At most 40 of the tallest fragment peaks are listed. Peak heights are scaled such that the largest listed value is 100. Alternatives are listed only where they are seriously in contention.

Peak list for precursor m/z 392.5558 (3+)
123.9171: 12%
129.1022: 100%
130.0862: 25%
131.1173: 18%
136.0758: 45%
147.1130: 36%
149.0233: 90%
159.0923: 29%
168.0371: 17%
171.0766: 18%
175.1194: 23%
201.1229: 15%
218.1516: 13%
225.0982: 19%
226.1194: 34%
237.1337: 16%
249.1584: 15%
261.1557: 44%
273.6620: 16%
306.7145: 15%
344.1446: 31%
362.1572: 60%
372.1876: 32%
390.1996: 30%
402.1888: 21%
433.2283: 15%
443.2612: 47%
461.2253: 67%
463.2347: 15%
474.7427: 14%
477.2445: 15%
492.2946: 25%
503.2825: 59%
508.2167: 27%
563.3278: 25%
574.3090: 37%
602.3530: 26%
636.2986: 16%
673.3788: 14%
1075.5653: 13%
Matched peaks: {"147.1130": "y1+", "261.1557": "y2+", "390.1996": "y3+", "503.2825": "y4+", "602.3530": "y5+", "225.0982": "b2+", "362.1572": "b3+", "461.2253": "b4+", "574.3090": "b5+", "673.3788": "b6+", "129.1022": "y1-H2O+", "130.0862": "y1-NH3+", "372.1876": "y3-H2O+", "344.1446": "b3-H2O+", "433.2283": "a4+", "237.1337": "internal HV"}
Sequence: SHHVLVIENK (0.99)
Modifications: none
Formula: C52H86N16O15
Calculated monoisotopic mass: 1174.6459 Da
Mass error: -0.2 ppm
Explained intensity: 52%
Backbone bonds with an ion: 8 of 9
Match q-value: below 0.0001
Protein: Lysosomal alpha-mannosidase (Man2b1, O09159)
Neutral mass: 1174.646 Da

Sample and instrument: The specimen is from Mus musculus. Proteolysis: trypsin. Fragmentation: HCD; instrument: Orbitrap Exploris 480.